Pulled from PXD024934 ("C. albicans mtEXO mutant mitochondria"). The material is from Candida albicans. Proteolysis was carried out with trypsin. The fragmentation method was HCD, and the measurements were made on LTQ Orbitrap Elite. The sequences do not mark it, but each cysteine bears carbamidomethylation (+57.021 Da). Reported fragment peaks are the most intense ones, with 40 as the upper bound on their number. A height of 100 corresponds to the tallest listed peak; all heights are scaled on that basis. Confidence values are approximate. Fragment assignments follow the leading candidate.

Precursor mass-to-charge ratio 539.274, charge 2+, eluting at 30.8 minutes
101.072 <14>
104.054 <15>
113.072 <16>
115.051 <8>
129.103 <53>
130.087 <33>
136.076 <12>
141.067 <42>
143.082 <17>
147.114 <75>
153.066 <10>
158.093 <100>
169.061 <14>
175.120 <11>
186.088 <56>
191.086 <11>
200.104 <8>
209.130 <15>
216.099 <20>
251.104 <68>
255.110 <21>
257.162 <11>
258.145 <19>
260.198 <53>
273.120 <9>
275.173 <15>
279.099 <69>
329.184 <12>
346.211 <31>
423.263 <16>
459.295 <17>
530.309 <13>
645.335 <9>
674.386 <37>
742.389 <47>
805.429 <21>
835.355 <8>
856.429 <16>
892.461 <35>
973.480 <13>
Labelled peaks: y1 +K = 147.114, y2 +Q = 275.173, y3 +A = 346.211, y4 +L = 459.295, y6 +SQ = 674.386, y7 +M = 805.429, y8 +S = 892.461, b2 +NA = 186.088, b3 +S = 273.120, y1-H2O = 129.103, y1-NH3 = 130.087, y2-H2O = 257.162, y2-NH3 = 258.145, y3-NH3 = 329.184, b2-NH3 = 169.061, b3-H2O = 255.110, a2 = 158.093, internal AQ = 200.104, internal SQ = 216.099, imm Q = 101.072, imm M = 104.054
Peptide: NASMSQLAQK
Conf.: firm, 99%
Formula: C43H76N14O16S
Calculated mass: 1076.5284 Da
Matched intensity: 58%
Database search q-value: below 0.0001
From protein: Small ribosomal subunit protein uS11m (CAALFM_C601980CA, A0A1D8PPR6)
Residues: 49-58
Protein's organism: Candida albicans
Order not fixed by the main ion series: N1-A2, S5-Q6